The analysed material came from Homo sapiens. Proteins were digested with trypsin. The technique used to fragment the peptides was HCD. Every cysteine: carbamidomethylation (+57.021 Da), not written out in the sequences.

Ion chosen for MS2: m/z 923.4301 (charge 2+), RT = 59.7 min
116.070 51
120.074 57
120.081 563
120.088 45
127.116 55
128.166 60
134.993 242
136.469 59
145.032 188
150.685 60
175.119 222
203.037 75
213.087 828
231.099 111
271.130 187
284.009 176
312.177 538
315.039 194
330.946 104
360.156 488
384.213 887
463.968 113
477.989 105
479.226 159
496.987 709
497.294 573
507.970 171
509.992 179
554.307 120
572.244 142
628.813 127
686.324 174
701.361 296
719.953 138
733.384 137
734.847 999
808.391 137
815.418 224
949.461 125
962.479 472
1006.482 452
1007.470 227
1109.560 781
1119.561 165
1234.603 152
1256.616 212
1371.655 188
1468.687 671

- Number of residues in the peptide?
  Number of residues: 14.

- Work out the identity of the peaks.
  y1 = 175.12, y2 = 312.18, y4 = 554.31, y5 = 701.36, y6 = 815.42, y7 = 962.48, y8 = 1109.56, y9 = 1256.62, y9^2+ = 628.81, y10 = 1371.66, y10^2+ = 686.32, y11 = 1468.69, y11^2+ = 734.85, y12^2+ = 808.39, b2 = 231.10, b2-H2O = 213.09, b3-H2O = 360.16, b5-H2O = 572.24, imm F = 120.08

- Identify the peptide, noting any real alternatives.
  #1 ETFPDFFFNFLEHR	99%

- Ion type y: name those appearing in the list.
  y1, y2, y4, y5, y6, y7, y8, y9, y10, y11 and y12.

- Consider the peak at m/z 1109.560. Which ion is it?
  m/z 1109.560 represents y8, namely the last 8 residues (FFNFLEHR), charge 1+.